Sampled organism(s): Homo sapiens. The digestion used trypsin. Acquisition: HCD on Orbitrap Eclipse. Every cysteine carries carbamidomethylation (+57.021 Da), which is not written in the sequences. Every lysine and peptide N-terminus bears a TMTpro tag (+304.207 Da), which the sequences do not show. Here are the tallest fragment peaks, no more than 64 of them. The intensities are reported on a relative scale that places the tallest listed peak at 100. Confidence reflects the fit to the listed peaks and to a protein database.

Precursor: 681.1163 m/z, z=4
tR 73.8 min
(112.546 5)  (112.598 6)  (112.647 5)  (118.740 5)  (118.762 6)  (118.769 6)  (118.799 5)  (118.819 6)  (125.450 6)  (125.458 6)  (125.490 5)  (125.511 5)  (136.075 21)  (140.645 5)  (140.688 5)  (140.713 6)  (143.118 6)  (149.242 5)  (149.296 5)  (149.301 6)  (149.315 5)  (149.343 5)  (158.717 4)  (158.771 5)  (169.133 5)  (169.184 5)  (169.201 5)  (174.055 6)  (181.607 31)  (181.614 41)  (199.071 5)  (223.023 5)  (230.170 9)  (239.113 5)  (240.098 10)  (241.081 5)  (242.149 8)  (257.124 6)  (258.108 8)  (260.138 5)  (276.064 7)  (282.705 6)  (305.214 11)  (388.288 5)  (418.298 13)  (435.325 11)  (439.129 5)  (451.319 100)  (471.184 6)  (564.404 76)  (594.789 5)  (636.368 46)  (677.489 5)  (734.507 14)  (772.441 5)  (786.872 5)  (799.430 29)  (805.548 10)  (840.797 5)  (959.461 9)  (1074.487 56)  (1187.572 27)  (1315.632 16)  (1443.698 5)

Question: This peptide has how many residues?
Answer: Residues: 18.

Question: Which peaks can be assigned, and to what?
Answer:
y1 451.319
y2 564.404
y2^2 282.705
y3 677.489
y4 734.507
y5 805.548
b1 418.298
b2 636.368
b3 799.430
b4 959.461
b5 1074.487
b6 1187.572
b7 1315.632
b8 1443.698
int(QE-H2O) 240.098
int(LQ) 242.149
int(QQ) 257.124
int(QE) 258.108
int(CD) 276.064
int(YCD) 439.129
imm. Y 136.075
tag ion 305.214

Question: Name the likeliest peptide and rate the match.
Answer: LW(+31.99)YCDLQQESSGIAGILK
Posterior probability: 90%

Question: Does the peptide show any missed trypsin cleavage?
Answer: None were missed.

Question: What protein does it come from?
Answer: Prolyl endopeptidase (PREP, P48147), residues 261 to 278.

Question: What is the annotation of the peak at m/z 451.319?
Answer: The ion at m/z 451.319 is y1, corresponding to the last residue (K), charge 1+.